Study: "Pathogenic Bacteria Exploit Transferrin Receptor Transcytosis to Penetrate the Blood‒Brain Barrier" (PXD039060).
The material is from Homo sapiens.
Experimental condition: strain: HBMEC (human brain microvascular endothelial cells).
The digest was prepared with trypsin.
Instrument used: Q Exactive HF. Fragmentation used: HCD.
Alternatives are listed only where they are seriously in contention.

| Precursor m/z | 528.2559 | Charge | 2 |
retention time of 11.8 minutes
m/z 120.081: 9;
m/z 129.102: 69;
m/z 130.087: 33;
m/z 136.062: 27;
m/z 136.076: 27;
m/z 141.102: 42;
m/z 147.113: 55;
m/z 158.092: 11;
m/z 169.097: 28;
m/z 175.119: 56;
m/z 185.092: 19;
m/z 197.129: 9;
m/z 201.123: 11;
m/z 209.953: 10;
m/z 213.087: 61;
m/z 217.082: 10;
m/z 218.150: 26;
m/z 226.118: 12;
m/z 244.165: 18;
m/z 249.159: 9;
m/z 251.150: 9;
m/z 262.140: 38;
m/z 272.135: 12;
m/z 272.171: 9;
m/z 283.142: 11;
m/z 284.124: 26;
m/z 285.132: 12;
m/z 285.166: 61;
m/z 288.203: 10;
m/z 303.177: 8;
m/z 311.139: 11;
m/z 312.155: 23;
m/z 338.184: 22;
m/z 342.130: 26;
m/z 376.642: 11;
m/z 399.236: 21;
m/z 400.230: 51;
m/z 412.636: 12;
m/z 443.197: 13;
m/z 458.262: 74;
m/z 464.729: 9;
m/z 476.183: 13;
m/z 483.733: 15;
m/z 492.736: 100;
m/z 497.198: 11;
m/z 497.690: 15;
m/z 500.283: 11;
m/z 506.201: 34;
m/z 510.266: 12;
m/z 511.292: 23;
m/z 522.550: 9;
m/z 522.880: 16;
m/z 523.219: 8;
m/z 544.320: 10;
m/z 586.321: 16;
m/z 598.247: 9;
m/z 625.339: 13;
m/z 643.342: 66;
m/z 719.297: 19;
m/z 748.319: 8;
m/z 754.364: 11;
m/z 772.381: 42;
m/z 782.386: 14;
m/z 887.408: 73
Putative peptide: APDEGGAPVDK 99%
Mods: none | Elemental formula: C44H70N12O18 | Monoisotopic mass: 1054.4931 Da | Matched intensity: 56% | Bonds covered: 8 of 10 | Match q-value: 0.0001 | Source protein: WD repeat-containing protein 81 (WDR81, Q562E7) | Protein's organism: Homo sapiens | Neutral mass: 1054.497 Da | Residues whose order the peaks leave open: G6-A7, P8-V9
Interpreted peaks: 129.102 (y1-H2O); 130.087 (y1-NH3); 141.102 (a2); 147.113 (y1); 169.097 (b2); 185.092 (internal PD-CO); 197.129 (internal PV); 213.087 (internal PD); 226.118 (internal GAP); 262.140 (y2); 283.142 (internal GGAP); 284.124 (b3); 312.155 (internal PVD); 342.130 (internal PDE); 458.262 (y4); 483.733 (y10-H2O 2+); 492.736 (y10 2+); 511.292 (y5-H2O); 586.321 (y6); 598.247 (b7); 643.342 (y7); 772.381 (y8); 887.408 (y9)